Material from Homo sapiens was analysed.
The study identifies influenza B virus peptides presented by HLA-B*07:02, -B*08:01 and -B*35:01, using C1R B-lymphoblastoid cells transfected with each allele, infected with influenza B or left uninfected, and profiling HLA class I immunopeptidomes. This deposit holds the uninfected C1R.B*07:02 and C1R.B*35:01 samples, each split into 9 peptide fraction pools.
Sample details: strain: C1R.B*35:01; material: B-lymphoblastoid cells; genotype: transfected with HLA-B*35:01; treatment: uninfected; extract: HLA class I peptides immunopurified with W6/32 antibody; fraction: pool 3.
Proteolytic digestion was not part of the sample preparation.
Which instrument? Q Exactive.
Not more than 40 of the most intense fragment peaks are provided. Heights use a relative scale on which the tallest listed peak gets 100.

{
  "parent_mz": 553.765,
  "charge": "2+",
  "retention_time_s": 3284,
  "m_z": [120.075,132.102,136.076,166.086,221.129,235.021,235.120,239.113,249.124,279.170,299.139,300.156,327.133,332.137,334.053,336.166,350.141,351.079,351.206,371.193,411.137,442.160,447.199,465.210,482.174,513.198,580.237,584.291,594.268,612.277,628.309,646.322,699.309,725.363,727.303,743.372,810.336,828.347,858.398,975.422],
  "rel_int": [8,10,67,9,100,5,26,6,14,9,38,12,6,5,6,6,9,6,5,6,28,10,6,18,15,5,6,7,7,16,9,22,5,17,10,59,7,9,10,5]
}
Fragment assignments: 132.102: y1 | 221.129: a2 | 235.120: internal PH | 239.113: internal HT | 249.124: b2 | 279.170: y2 | 336.166: internal PHT | 465.210: internal PHTE | 612.277: internal PHTEF | 628.309: y5-H2O | 646.322: y5 | 699.309: b6 | 725.363: y6-H2O | 743.372: y6 | 810.336: b7-H2O | 828.347: b7 | 858.398: y7 | 975.422: b8
ID: TFDPHTEFL
Confidence: 0.99
Modified residues: none
Theoretical neutral mass: 1105.5080 Da
Intensity explained: 56%
Bond coverage: 6 of 8
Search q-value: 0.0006
Protein: Frizzled-6 (FZD6, O60353)
Protein positions: 136-144
Species: Homo sapiens
Observed mass: 1105.515 Da